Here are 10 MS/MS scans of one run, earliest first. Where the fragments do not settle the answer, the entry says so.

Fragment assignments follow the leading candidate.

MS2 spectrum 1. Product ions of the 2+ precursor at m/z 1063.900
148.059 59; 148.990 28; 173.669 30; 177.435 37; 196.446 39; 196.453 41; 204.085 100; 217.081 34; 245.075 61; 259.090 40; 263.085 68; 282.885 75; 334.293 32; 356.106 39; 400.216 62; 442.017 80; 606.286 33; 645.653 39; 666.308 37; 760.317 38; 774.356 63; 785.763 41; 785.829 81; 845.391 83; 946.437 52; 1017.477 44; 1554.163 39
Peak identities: 148.059 y(1); 245.075 y(2)-H2O; 263.085 y(2); 400.216 b(4); 774.356 b(8); 845.391 b(9); 946.437 b(10); 1017.477 b(11)
Sequence: GKVDSESAATADDDDEEEDE (confidence 90%)
Matched intensity: 36%; From protein: High mobility group box 1b (hmgb1b, A0A671Y0Q5)

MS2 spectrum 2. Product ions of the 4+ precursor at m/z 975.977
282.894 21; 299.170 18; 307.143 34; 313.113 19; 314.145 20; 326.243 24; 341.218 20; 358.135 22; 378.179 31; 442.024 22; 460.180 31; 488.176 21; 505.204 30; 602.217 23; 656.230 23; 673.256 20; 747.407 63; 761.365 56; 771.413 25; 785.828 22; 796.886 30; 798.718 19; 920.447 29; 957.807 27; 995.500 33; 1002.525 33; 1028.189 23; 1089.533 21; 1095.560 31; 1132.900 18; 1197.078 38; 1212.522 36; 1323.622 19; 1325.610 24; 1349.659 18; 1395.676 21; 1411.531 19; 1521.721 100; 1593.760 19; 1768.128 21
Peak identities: 299.170 internal AQV; 307.143 y(2); 314.145 internal NAQ; 326.243 internal VII; 341.218 internal QVI; 358.135 b(4); 378.179 y(3); 488.176 b(5)-NH3; 505.204 b(5); 602.217 b(6)-NH3; 673.256 b(7)-NH3; 761.365 y(13)++; 796.886 y(14)++; 920.447 y(8)-NH3; 957.807 y(26)+++; 995.500 y(27)+++; 1132.900 y(31)+++; 1197.078 y(22)++; 1212.522 y(10); 1325.610 y(11); 1521.721 y(13)
Sequence: GADNFNAQVIILN(+0.98)HPGQINAGYAPVLDC(+57.02)HTAHIAC(+57.02)K (confidence 40%); alternatively GADNFN(+0.98)AQVIILNHPGQINAGYAPVLDC(+57.02)HTAHIAC(+57.02)K (confidence 15%); alternatively GADNFNAQVIILNHPGQINAGYAPVLDC(+57.02)HTAHIAC(+57.02)K with an M+1 precursor (confidence 15%); alternatively GADNFNAQ(+0.98)VIILNHPGQINAGYAPVLDC(+57.02)HTAHIAC(+57.02)K (confidence 10%)
From protein: Elongation factor 1-alpha (LOC115578802, A0A671YVJ2)

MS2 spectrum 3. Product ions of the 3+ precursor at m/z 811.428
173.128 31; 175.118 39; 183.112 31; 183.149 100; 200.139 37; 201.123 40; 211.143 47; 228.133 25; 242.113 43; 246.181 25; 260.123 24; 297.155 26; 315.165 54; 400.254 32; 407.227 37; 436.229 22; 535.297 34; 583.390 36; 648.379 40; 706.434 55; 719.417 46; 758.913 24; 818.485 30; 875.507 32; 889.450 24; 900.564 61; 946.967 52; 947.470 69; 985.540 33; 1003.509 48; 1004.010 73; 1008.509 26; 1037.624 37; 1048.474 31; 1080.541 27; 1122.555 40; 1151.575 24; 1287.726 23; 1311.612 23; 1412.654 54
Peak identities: 200.139 a(2); 228.133 b(2); 246.181 y(2); 436.229 b(4); 535.297 b(5); 648.379 b(6); 719.417 b(7); 818.485 b(8); 875.507 b(9); 1008.509 y(8); 1122.555 y(9)
Sequence: INHAVLAVGYGTLNGQDYWLVK with an M+1 precursor (confidence 85%)
Matched intensity: 23%; From protein: Cystein proteinase inhibitor protein salarin (CTSS, A0A671VG63)

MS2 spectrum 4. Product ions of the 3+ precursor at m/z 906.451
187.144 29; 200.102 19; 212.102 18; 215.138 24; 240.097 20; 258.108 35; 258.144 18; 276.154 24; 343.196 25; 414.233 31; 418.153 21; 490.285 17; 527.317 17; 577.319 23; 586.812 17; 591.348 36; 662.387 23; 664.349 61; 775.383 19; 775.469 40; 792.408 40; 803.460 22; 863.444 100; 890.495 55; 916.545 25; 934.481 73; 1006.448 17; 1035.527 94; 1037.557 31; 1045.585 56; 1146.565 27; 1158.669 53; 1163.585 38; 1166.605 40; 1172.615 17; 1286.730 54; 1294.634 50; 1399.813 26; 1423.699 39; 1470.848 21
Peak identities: 187.144 internal TL-CO; 200.102 internal AQ; 215.138 internal TL; 240.097 internal EQ-H2O; 258.108 internal EQ; 258.144 y(2)-H2O; 276.154 y(2); 490.285 y(4); 577.319 y(5); 591.348 b(5); 662.387 b(6); 664.349 y(6); 775.383 y(7)-NH3; 775.469 b(7); 792.408 y(7); 863.444 y(8); 890.495 b(8); 934.481 y(9); 1035.527 y(10); 1037.557 b(9); 1146.565 y(11)-NH3; 1163.585 y(11); 1166.605 b(10); 1294.634 y(12); 1423.699 b(12)
Sequence: KLSYVALDFEQEMQTAAQSSTLEK (confidence 99%)
Matched intensity: 70%

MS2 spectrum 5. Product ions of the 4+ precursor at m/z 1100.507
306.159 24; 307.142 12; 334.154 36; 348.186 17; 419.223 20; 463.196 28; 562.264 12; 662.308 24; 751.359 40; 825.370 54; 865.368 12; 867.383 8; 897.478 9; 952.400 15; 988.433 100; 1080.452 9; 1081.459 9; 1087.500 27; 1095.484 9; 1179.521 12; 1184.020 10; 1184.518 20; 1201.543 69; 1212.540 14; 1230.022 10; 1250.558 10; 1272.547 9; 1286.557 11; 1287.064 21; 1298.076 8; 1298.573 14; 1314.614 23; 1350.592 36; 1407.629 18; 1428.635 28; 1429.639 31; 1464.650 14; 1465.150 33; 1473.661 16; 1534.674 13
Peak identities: 306.159 a(2); 334.154 b(2); 348.186 y(4); 419.223 y(5); 463.196 b(3); 562.264 b(4); 662.308 y(7); 825.370 y(8); 988.433 y(9); 1087.500 y(10); 1184.518 y(11)-NH3; 1201.543 y(11); 1230.022 b(22)++; 1286.557 b(23)++; 1287.064 b(23)++ 13C; 1350.592 b(24)++; 1428.635 b(12); 1429.639 b(12) 13C; 1464.650 b(26)++; 1465.150 b(26)++ 13C; 1534.674 b(27)-NH3++
Sequence: FWEVISDEHGIDPTGTYHGDSDLQLDR(+0.98)INVYYNEASGGK (confidence 65%); alternatively FWEVISDEHGIDPTGTYHGDSDLQLDRINVYYNEASGGK with an M+1 precursor (confidence 15%); alternatively FWEVISDEHGIDPTGTYHGDSDLQLDRIN(+0.98)VYYNEASGGK (confidence 5%)
From protein: Tubulin/FtsZ GTPase domain-containing protein (tubb2b, A0A671YTM8)

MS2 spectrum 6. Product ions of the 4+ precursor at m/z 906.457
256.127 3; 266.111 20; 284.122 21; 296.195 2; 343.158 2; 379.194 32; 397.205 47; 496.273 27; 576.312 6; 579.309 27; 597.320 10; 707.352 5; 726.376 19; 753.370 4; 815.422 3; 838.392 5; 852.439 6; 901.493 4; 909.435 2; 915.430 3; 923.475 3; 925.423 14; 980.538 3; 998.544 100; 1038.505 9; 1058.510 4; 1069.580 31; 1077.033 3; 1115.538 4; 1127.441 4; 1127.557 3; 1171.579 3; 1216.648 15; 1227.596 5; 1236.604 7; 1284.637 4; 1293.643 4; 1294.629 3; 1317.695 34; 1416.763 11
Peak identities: 576.312 y(5); 707.352 y(6); 838.392 y(7); 925.423 y(8); 1038.505 y(9); 1127.557 y(31)+++; 1227.596 b(23)-H2O++; 1236.604 b(23)++; 1284.637 b(24)-NH3++; 1294.629 y(24)++
Sequence: EIVQDVTLHDLDVANARPQGGQDILSMMGQLMK (confidence 90%)
Matched intensity: 12%; From protein: RuvB-like helicase (RUVBL1, A0A671W2D9)

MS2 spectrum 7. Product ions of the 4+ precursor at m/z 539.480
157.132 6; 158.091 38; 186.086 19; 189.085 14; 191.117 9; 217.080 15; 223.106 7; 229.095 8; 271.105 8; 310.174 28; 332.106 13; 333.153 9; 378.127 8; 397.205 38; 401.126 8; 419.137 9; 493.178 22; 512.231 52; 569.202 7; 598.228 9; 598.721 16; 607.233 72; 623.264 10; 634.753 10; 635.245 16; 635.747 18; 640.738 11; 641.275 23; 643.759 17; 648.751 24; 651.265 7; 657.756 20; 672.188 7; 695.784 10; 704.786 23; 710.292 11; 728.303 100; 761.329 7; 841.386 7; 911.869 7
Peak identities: 158.091 a(2); 186.086 b(2); 189.085 internal DT-CO; 217.080 internal DT; 310.174 y(2); 332.106 internal SED; 333.153 b(3); 378.127 internal FDD; 397.205 y(3); 419.137 internal SEDS; 512.231 y(4); 623.264 y(5)-H2O; 641.275 y(5); 695.784 y(12)-H2O++; 704.786 y(12)++; 710.292 y(6)-H2O; 728.303 y(6); 761.329 y(13)++; 841.386 y(7); 911.869 y(16)++
Sequence: NAFDDAIAELDTLSEDSYK and a calcium ion in place of two protons (+37.947 Da), position not fixed by the fragments (confidence 90%)
From protein: Tyrosine 3-monooxygenase/tryptophan 5-monooxygenase activation protein, beta polypeptide like (LOC115567184, A0A671V5M6)

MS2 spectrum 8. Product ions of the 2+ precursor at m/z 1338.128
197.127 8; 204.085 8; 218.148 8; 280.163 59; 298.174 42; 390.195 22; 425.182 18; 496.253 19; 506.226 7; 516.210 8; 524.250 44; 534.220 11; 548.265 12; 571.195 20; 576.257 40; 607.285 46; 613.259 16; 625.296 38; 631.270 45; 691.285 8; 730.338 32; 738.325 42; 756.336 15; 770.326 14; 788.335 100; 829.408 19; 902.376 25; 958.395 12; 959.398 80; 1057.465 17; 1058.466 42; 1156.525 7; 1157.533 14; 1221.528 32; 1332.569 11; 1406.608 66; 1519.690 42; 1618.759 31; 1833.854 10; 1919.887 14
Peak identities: 197.127 internal PV; 218.148 y(2); 280.163 internal PVT-H2O; 298.174 internal PVT; 390.195 y(4); 425.182 b(4); 496.253 a(5); 524.250 b(5); 571.195 internal PDGEGD; 576.257 y(6); 607.285 b(6)-H2O; 625.296 b(6); 631.270 internal PVTMSD; 691.285 y(7); 738.325 b(7)-H2O; 756.336 b(7); 770.326 y(8)-H2O; 788.335 y(8); 902.376 y(9); 958.395 b(9); 959.398 y(10); 1057.465 b(10); 1058.466 y(11); 1156.525 b(11); 1221.528 y(12); 1332.569 y(13)-NH3; 1406.608 y(14); 1519.690 y(15); 1618.759 y(16); 1919.887 y(19)
Sequence: C(+39.99)IAPVTMSDVVLGQYVGNPDGEGDAK (confidence 70%)

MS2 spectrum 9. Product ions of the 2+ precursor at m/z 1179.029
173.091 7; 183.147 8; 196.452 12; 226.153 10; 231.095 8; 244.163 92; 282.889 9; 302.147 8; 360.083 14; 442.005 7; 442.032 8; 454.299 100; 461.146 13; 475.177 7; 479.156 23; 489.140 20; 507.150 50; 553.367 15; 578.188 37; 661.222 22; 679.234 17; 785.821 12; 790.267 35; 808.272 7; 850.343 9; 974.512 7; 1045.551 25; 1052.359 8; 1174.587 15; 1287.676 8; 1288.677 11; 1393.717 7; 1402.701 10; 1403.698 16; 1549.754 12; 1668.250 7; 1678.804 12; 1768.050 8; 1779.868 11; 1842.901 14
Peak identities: 173.091 internal AT; 226.153 y(2)-H2O; 231.095 internal TE; 244.163 y(2); 360.083 b(3); 454.299 y(4); 479.156 a(4); 489.140 b(4)-H2O; 507.150 b(4); 553.367 y(5); 578.188 b(5); 661.222 b(6)-H2O; 679.234 b(6); 790.267 b(7)-H2O; 808.272 b(7); 974.512 y(8); 1045.551 y(9); 1052.359 b(9)-H2O; 1174.587 y(10); 1287.676 y(11); 1288.677 y(11) 13C; 1402.701 y(12); 1403.698 y(12) 13C; 1549.754 y(13); 1678.804 y(14); 1779.868 y(15)
Sequence: C(+39.99)DTFATEFDLEAEEYVPLPK (confidence 70%)

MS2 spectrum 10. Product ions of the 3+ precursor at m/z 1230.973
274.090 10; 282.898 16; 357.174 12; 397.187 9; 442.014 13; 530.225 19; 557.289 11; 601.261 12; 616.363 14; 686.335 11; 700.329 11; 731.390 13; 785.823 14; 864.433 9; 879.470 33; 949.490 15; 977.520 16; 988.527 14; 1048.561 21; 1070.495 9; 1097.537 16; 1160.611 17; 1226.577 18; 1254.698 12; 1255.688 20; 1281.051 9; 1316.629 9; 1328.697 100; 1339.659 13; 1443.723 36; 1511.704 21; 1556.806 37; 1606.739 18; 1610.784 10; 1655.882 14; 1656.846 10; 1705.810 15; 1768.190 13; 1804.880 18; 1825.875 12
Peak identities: 357.174 internal DLQ; 530.225 internal PMSVD; 601.261 internal PMSVDA; 616.363 y(5); 731.390 y(6); 864.433 b(8); 977.520 b(9); 988.527 y(9); 1048.561 b(10); 1160.611 y(11); 1328.697 y(13); 1443.723 y(14); 1556.806 y(15); 1655.882 y(16)
Sequence: VVSQYSSLLAPMSVDAVMRVIDPATATGVDLQDIK with an M+1 precursor (confidence 90%)
Matched intensity: 48%; From protein: T-complex protein 1 subunit delta (CCT4, A0A671TEU4)

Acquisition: In terms of species, the sample is from Sparus aurata. Gilthead seabream were exposed to mild and more intense levels of different stressors (overcrowding, repeated net-handling, hypoxia) in triplicate tanks, with four fish per tank sampled. Skin mucus proteomes were profiled by shotgun proteomics to find minimally invasive stress biomarkers and stress-related pathway changes. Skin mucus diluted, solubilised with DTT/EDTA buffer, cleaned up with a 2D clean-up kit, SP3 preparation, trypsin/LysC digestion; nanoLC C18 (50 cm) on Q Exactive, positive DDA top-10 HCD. Conditions of this sample: material: skin mucus; treatment: repeated net-handling. Enzyme used for proteolysis: trypsin. Source instrument: Q Exactive.